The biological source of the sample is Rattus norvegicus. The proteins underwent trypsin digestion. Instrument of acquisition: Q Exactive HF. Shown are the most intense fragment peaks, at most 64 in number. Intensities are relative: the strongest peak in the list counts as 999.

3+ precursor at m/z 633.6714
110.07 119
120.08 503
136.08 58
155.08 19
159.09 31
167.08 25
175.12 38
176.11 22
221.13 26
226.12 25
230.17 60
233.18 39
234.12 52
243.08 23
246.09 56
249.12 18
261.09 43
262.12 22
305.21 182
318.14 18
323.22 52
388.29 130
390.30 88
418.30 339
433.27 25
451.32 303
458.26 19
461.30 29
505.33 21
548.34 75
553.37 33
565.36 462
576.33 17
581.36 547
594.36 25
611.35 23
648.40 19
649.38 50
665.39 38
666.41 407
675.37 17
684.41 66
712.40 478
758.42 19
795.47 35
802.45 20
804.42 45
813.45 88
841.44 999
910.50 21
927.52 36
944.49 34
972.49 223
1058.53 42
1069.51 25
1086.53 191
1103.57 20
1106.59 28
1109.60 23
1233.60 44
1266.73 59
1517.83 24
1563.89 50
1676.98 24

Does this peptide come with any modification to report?
Yes - a TMTpro tag on the N-terminus and a TMTpro tag on K10.

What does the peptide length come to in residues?
It contains 10 residues.

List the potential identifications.
(tmtpro)-IYMEMNFTNK(tmtpro) [very high]

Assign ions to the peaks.
841.44 -> b4, 581.36 -> b2, 120.08 -> F immonium, 712.40 -> b3, 565.36 -> y2, 666.41 -> y3, 418.30 -> b1, 451.32 -> y1, 972.49 -> b5, 1086.53 -> b6, 305.21 -> tag ion, 813.45 -> a4, 390.30 -> a1, 548.34 -> y2-NH3, 684.41 -> a3, 136.08 -> Y immonium, 246.09 -> int MN, 234.12 -> int NF-CO, 649.38 -> y3-NH3, 1233.60 -> b7, 261.09 -> int ME, 1058.53 -> a6, 927.52 -> y5, 795.47 -> y4-H2O, 944.49 -> a5, 553.37 -> a2, 221.13 -> int FT-CO, 1069.51 -> b6-NH3, 243.08 -> int ME-H2O, 262.12 -> int NF, 910.50 -> y5-NH3, 648.40 -> y3-H2O, 249.12 -> int FT

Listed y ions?
y1, y2, y3 and y5.

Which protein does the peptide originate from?
AP-2 complex subunit beta (Ap2b1, P62944), residues 736 to 745.

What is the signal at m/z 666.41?
m/z 666.41 is identified as y3, representing the last 3 residues (TNK), charge 1+.